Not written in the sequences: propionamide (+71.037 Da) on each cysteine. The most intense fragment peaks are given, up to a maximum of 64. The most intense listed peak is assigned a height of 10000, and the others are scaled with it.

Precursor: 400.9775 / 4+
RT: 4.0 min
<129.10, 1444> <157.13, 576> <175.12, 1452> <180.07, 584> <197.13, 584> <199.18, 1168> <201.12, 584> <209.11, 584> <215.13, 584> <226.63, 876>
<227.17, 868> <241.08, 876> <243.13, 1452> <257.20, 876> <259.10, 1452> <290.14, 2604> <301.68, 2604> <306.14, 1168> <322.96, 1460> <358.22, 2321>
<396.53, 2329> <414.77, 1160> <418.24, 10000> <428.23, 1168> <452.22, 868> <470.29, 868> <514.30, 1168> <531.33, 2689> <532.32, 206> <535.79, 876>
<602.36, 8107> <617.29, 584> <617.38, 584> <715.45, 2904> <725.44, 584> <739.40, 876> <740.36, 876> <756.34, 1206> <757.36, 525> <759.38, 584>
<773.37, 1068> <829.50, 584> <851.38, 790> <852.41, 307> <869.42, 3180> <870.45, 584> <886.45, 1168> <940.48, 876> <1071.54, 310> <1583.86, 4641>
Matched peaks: 175.12 y1+, 418.24 y3+, 531.33 y4+, 602.36 y5+, 301.68 y5++, 514.30 y4-NH3+
Shortlist:
1) WITPPGSIFALKDR - 0.75
2) WITPPGSFIALKDR - 0.15
The order of two neighbouring residues is in doubt.
Precursor neutral mass: 1599.881 Da

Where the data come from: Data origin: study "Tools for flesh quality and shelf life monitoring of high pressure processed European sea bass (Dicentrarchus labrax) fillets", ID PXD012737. The sample derives from Dicentrarchus labrax. Recorded for this sample: run type: pooled QC. Digestion enzyme: trypsin. Run on TripleTOF 5600.